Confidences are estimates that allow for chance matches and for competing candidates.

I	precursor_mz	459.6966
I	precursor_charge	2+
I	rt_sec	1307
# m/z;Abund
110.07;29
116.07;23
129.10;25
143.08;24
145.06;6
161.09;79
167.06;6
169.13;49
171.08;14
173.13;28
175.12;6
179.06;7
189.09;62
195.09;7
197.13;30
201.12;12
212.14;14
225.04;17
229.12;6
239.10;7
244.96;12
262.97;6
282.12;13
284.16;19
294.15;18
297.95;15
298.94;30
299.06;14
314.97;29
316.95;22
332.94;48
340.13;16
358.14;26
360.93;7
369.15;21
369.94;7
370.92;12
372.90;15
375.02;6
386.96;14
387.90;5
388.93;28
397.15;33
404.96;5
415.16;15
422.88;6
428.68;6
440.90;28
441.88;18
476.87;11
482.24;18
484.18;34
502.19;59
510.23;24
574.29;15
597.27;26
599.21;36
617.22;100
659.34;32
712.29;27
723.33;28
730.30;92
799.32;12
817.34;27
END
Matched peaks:
110.07  immonium H
145.06  SG internal
161.09  a2+
171.08  b2-H2O+
173.13  SL-CO internal
189.09  b2+
195.09  GH internal
201.12  SL internal
229.12  LD internal
282.12  SGH internal
284.16  b3-H2O+
340.13  y3-H2O+
358.14  y3+
369.15  SGHS internal
397.15  y4-H2O+
415.16  y4+
484.18  y5-H2O+
502.19  y5+
599.21  y6-H2O+
617.22  y6+
712.29  y7-H2O+
730.30  y7+
817.34  y8+
Candidates, best first:
#1 TSLDSGHSD: 0.99
Matched intensity: 51%
Cleavages seen: 6 of 8

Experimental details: Organism: Homo sapiens. Precursors were fragmented using HCD.